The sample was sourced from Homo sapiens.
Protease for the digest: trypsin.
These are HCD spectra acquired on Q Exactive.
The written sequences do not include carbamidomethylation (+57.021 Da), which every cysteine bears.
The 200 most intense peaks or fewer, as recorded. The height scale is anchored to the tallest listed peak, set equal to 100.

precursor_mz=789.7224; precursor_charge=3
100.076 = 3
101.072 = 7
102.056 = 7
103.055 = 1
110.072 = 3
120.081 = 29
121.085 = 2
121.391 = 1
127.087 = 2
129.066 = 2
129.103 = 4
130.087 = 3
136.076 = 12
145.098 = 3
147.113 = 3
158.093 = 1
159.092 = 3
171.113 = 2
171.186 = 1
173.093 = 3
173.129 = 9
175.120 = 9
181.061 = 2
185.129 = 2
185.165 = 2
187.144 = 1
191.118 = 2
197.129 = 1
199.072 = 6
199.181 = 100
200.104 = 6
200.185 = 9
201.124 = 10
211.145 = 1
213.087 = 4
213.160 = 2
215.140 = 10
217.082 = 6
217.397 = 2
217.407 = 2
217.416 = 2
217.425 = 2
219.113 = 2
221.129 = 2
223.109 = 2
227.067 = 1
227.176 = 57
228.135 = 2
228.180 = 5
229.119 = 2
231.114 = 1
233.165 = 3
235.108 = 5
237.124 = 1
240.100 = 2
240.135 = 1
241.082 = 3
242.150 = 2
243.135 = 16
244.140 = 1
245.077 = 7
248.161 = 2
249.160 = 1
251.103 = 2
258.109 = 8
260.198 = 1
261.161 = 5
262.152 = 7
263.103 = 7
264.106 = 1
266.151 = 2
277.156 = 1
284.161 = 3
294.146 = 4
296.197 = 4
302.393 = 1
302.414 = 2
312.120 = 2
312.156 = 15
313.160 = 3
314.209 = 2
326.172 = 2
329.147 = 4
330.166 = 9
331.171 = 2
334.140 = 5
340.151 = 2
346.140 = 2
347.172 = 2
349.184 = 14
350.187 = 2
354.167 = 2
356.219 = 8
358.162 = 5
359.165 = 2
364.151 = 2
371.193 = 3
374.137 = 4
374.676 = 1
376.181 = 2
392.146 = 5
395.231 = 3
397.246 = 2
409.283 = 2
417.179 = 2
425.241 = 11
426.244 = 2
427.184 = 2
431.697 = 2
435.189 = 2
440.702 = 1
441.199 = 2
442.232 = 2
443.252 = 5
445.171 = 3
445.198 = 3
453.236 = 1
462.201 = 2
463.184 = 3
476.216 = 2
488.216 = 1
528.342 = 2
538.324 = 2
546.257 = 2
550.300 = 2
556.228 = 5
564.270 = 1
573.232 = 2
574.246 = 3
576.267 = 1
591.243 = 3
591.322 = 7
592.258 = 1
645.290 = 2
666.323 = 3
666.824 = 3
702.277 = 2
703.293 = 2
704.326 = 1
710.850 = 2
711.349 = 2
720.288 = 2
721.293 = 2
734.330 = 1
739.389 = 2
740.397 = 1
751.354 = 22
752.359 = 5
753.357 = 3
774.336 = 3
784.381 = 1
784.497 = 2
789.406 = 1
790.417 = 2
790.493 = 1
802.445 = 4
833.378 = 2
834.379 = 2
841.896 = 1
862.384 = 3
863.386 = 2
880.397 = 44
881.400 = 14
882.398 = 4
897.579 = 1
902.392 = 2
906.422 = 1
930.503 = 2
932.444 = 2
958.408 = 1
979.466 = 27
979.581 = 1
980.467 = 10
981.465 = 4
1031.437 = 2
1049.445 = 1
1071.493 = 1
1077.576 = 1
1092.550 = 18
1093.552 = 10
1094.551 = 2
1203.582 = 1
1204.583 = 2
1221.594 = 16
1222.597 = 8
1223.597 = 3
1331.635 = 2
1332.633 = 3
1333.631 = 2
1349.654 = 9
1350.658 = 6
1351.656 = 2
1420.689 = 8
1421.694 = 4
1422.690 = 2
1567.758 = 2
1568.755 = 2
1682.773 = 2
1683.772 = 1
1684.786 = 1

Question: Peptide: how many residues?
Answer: 19 amino acid residues.

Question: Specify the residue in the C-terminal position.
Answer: That is arginine (R).

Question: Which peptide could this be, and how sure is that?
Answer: ILESIEDFAQELVECK[+114.0429]SSR (confidence 99%)

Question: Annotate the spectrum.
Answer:
175.120	y1
262.152	y2
349.184	y3
591.322	y4
751.354	y5
376.181	y5 2+
880.397	y6
440.702	y6 2+
979.466	y7
1092.550	y8
1221.594	y9
1349.654	y10
1420.689	y11
710.850	y11 2+
1567.758	y12
784.381	y12 2+
1682.773	y13
841.896	y13 2+
906.422	y14 2+
227.176	b2
356.219	b3
443.252	b4
158.093	y1-NH3
244.140	y2-H2O
331.171	y3-H2O
734.330	y5-NH3
862.384	y6-H2O
431.697	y6-H2O 2+
1203.582	y9-H2O
1331.635	y10-H2O
1332.633	y10-NH3
666.323	y10-H2O 2+
833.378	y13-NH3 2+
425.241	b4-H2O
538.324	b5-H2O
199.181	a2
173.129	SI-CO internal
185.165	LV-CO internal
191.118	FA-CO internal
199.072	ES-H2O internal
200.104	AQ internal
201.124	SI internal
213.160	LV internal
215.140	LE-CO internal
217.082	ES internal
219.113	FA internal
227.067	ED-H2O internal
229.119	VE internal
235.108	DF-CO internal
240.100	QE-H2O internal
243.135	LE internal
245.077	ED internal
258.109	QE internal
263.103	DF internal
312.156	LES-H2O internal
329.147	AQE internal
330.166	LES internal
334.140	DFA internal
340.151	IED-H2O internal
347.172	FAQ internal
358.162	IED internal
371.193	QEL internal
374.137	EDF-H2O internal
392.146	EDF internal
442.232	AQEL internal
445.198	SIED internal
462.201	DFAQ internal
463.184	EDFA internal
476.216	FAQE internal
101.072	immonium Q
102.056	immonium E
120.081	immonium F
121.085	immonium F isotope
200.185	a2 isotope
228.180	b2 isotope
264.106	DF internal isotope
313.160	LES-H2O internal isotope
350.187	y3 isotope
359.165	IED internal isotope
426.244	b4-H2O isotope
666.824	y10-H2O 2+ isotope
711.349	y11 2+ isotope
752.359	y5 isotope
753.357	y5 2nd isotope
863.386	y6-H2O isotope
881.400	y6 isotope
882.398	y6 2nd isotope
980.467	y7 isotope
981.465	y7 2nd isotope
1093.552	y8 isotope
1094.551	y8 2nd isotope
1204.583	y9-H2O isotope
1222.597	y9 isotope
1223.597	y9 2nd isotope
1333.631	y10-NH3 isotope
1350.658	y10 isotope
1351.656	y10 2nd isotope
1421.694	y11 isotope
1422.690	y11 2nd isotope
1568.755	y12 isotope
1683.772	y13 isotope
1684.786	y13 2nd isotope

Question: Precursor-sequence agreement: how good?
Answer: Calc. m/z 789.7214, error +1.3 ppm.

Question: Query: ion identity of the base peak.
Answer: Peak at m/z 199.181, assigned a2: the first 2 residues (IL), charge 1+, minus CO.

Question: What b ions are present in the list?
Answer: b2, b3 and b4.

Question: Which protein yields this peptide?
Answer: Serine/threonine-protein phosphatase 2A regulatory subunit B'' subunit alpha (PPP2R3A, Q06190), residues 594 to 612.